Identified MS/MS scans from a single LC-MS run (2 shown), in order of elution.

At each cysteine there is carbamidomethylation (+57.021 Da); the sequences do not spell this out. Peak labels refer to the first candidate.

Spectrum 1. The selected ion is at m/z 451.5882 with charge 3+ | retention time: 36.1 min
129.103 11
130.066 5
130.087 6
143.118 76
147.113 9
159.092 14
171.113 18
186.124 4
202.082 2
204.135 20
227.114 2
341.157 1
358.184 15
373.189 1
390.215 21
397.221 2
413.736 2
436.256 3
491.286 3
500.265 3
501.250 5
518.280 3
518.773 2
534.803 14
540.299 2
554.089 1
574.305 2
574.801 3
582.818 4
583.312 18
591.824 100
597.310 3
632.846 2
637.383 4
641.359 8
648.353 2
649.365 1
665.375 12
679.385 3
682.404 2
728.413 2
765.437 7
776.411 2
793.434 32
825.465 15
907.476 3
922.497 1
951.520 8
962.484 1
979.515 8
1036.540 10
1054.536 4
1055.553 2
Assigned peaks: y1 = 147.11; y2 = 204.14; y3 = 390.22; y6 = 728.41; y7 = 825.47; y8²⁺ = 491.29; y9²⁺ = 534.80; y10²⁺ = 591.82; y11²⁺ = 641.36; b2 = 171.11; y1-H2O = 129.10; y1-NH3 = 130.09; y2-H2O = 186.12; y3-NH3 = 373.19; y4-H2O = 500.27; y4-NH3 = 501.25; y10-H2O²⁺ = 582.82; y10-NH3²⁺ = 583.31; y11-NH3²⁺ = 632.85; a2 = 143.12; NS internal = 202.08; NSR internal = 358.18; PPLQ internal = 436.26; imm. W = 159.09
ID: AVNSRPPLQWGK
Estimated confidence: very strong

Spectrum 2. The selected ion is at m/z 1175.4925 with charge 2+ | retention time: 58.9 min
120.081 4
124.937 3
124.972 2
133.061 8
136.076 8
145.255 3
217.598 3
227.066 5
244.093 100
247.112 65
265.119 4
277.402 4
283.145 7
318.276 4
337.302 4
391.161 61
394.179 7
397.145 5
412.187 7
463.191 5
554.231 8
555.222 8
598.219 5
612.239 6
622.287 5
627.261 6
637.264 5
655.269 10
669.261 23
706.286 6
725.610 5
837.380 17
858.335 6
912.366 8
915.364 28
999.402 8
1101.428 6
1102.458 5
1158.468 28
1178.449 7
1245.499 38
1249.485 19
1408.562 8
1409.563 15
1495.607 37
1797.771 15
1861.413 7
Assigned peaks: y2 = 247.11; y6 = 627.26; y9 = 858.34; y10 = 915.36; y11 = 1101.43; y12 = 1158.47; y13 = 1245.50; y14 = 1408.56; y15 = 1495.61; b2 = 244.09; b3 = 391.16; b4 = 554.23; b5 = 655.27; b2-NH3 = 227.07; b5-H2O = 637.26; b7-H2O = 837.38; YT internal = 265.12; FYT-H2O internal = 394.18; SGHD internal = 397.15; FYT internal = 412.19; imm. F = 120.08; imm. Y = 136.08
ID: DQFYTSLSYSGWGGSSGHDAPM
Estimated confidence: very strong

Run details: Sample from Homo sapiens. Which fragmentation method? HCD.